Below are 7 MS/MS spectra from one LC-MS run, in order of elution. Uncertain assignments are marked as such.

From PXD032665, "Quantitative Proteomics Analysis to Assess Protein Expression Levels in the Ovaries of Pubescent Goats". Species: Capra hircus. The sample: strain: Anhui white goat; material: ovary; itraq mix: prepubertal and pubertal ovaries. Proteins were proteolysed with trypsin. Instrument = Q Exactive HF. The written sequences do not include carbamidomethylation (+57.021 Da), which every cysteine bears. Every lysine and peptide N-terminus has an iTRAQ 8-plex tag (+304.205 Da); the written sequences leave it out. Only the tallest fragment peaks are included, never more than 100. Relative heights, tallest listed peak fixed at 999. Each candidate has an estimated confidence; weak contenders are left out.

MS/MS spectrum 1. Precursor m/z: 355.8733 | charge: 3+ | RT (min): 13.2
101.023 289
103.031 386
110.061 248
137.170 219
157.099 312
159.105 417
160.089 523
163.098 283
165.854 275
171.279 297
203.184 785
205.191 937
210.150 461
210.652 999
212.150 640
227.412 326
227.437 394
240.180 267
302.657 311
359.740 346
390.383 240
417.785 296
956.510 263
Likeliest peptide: unidentified

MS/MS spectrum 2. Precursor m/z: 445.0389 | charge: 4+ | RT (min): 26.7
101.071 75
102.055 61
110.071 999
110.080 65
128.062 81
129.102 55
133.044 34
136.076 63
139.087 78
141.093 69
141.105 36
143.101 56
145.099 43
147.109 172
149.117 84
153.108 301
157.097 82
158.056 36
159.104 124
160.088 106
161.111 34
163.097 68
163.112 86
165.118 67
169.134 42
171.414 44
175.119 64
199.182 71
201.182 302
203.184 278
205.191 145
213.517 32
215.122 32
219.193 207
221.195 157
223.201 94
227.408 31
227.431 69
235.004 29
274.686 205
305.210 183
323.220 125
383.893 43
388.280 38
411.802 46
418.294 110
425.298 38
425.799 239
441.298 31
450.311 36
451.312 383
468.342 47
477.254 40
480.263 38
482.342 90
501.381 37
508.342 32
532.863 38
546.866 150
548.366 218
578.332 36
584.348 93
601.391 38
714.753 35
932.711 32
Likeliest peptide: LKLEHPK, 80%; else none of these, 20%
Peak identities:
| m/z | ion |
|---|---|
| 102.055 | Imm-E |
| 110.071 | Imm-H |
| 274.686 | y2 2+ |
| 305.210 | whole tag |
| 418.294 | b1 |
| 425.799 | b2 2+ |
| 451.312 | y1 |
| 482.342 | b3 2+ |
| 546.866 | b4 2+ |
| 548.366 | y2 |

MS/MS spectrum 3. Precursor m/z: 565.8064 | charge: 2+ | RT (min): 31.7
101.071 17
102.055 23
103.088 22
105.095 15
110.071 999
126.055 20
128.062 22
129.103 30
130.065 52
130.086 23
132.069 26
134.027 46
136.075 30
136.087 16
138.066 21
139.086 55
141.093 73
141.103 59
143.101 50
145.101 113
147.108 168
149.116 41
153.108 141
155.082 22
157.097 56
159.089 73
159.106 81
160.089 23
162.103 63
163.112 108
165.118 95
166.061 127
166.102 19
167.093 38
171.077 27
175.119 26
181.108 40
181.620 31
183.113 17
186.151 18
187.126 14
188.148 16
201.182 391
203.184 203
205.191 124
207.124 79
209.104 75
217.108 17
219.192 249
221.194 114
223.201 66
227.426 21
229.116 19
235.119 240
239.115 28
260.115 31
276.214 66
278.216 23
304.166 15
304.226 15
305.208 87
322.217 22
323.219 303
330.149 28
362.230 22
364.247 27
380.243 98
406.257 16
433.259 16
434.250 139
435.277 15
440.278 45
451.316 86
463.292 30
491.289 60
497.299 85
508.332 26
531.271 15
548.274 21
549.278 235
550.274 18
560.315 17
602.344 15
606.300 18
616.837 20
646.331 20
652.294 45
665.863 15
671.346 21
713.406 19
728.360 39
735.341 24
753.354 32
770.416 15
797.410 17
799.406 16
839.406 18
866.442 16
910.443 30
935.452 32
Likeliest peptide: none found

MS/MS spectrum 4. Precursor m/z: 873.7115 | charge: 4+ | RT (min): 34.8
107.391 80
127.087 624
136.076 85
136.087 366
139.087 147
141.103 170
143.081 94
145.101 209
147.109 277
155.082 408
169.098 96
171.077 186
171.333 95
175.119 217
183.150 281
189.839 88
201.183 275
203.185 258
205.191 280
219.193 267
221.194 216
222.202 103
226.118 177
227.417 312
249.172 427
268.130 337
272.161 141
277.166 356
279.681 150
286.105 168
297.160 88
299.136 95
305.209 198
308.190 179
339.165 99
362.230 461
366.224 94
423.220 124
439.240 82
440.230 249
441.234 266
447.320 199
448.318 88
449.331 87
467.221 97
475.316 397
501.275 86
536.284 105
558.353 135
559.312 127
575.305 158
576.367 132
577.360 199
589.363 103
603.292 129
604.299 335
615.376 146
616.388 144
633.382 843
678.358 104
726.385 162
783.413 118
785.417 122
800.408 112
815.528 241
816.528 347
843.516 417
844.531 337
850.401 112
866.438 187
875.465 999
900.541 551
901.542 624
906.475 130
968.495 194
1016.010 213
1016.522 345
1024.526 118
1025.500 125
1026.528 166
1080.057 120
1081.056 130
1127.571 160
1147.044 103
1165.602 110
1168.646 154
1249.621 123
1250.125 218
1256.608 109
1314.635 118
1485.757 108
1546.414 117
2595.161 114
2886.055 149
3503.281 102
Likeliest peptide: none found

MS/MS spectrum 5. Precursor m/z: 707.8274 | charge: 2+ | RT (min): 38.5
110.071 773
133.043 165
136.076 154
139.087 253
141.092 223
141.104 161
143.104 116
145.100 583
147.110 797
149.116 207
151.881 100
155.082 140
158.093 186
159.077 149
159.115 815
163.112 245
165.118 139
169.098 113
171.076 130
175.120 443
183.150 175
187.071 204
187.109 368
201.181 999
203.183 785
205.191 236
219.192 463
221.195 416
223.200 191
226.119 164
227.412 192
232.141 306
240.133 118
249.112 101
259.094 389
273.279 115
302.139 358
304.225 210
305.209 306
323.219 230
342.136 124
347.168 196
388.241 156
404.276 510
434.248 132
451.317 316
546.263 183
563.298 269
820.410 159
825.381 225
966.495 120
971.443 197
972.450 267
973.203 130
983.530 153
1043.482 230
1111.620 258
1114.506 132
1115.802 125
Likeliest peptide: unidentified

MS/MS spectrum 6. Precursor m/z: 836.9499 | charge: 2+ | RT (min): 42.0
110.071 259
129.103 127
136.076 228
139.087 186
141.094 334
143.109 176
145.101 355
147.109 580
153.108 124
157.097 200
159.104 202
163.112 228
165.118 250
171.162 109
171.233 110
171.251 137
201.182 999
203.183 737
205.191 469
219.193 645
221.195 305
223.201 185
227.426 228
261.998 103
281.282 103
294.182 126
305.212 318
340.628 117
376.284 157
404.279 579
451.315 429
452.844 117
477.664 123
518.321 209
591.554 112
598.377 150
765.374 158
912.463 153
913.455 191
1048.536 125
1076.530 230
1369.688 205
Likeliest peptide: VNCSFYFK, 80%; else none of these, 20%
Peak identities:
| m/z | ion |
|---|---|
| 136.076 | Imm-Y |
| 305.212 | whole tag |
| 376.284 | a1 |
| 404.279 | b1 |
| 451.315 | y1 |
| 518.321 | b2 |
| 598.377 | y2 |
| 765.374 | b4 |
| 912.463 | b5 |

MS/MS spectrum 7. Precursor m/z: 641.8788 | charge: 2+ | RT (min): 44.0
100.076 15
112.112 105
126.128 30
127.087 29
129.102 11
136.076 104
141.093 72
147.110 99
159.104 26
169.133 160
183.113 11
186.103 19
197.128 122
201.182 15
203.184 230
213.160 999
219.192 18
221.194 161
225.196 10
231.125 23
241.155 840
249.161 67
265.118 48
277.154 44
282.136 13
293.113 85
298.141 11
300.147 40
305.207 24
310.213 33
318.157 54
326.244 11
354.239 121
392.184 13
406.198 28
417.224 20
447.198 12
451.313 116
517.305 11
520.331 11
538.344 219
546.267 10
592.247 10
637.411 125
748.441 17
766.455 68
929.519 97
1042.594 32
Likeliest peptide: unassigned